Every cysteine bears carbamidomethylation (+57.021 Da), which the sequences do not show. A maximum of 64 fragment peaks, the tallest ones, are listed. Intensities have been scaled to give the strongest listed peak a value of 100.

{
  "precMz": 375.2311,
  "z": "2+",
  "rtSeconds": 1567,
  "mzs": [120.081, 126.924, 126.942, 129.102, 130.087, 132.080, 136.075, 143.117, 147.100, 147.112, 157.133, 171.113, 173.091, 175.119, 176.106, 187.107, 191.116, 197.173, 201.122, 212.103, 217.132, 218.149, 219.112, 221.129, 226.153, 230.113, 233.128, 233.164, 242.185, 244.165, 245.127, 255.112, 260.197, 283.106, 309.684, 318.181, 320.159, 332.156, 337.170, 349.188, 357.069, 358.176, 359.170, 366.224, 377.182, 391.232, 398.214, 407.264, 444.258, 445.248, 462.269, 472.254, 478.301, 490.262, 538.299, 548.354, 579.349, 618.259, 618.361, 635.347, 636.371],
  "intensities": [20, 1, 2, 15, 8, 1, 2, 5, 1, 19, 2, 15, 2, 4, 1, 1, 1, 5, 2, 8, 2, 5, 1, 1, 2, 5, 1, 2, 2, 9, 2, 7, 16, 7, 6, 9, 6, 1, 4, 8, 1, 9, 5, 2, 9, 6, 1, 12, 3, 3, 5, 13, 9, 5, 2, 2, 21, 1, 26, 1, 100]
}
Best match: IGTAFLK (near certain, 99%)
Mods: none
Molecular formula: C36H60N8O9
Precursor error: -0.9 ppm
Matched intensity: 76%
Cleavages seen: 6 of 6
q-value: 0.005
Assigned peaks: 147.112 is y1 +K | 260.197 is y2 +L | 407.264 is y3 +F | 478.301 is y4 +A | 579.349 is y5 +T | 636.371 is y6 +G | 171.113 is b2 +IG | 490.262 is b5 +TAF | 129.102 is y1-H2O | 130.087 is y1-NH3 | 242.185 is y2-H2O | 618.361 is y6-H2O | 309.684 is y6-H2O(2+) | 472.254 is b5-H2O | 143.117 is a2 | 244.165 is a3 | 462.269 is a5 | 366.224 is parent-H2O(2+) | 173.091 is TA internal | 191.116 is AF-CO internal | 212.103 is GTA-H2O internal | 219.112 is AF internal | 230.113 is GTA internal | 320.159 is TAF internal | 377.182 is GTAF internal | 120.081 is immonium F

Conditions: Biological source: Stylophora pistillata. The study asks how two pocilloporid corals, Stylophora pistillata and Pocillopora damicornis, adjust their proteomes to ocean acidification. Colonies were kept for about two months in seawater at control (~480 ppm), moderate (~940 ppm) or high (~2800 ppm) pCO2, and whole-body tissue was analysed by label-free quantitative proteomics with three or more replicates per species and treatment. The protease used was trypsin. Spectra were acquired by HCD fragmentation.